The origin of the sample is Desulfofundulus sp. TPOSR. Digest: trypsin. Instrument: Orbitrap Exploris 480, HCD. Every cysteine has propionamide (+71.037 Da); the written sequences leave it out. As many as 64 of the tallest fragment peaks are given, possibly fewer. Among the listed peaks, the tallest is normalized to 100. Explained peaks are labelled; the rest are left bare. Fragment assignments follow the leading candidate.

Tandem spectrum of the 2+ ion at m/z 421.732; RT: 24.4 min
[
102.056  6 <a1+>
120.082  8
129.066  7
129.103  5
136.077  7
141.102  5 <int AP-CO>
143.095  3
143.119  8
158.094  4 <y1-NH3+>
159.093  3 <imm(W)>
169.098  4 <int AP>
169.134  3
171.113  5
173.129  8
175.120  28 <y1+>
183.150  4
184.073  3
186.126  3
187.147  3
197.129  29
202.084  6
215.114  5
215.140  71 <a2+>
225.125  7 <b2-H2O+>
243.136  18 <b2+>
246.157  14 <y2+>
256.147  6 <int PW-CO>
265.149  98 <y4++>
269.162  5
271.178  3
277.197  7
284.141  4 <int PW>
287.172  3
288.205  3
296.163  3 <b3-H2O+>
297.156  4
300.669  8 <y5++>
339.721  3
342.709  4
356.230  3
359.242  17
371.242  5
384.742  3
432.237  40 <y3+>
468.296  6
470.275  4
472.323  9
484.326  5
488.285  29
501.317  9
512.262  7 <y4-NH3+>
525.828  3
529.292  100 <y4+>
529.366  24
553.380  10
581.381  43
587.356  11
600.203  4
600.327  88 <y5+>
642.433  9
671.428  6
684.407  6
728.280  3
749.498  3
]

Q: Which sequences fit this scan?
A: EIAPWAR [0.98]

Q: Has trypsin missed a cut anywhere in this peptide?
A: There are none.

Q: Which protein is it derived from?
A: S8 family serine peptidase (GFC01_17090, A0A6N7IVK6, Desulfofundulus thermobenzoicus), residues 991 to 997 (other genes whose proteins hold it: 1).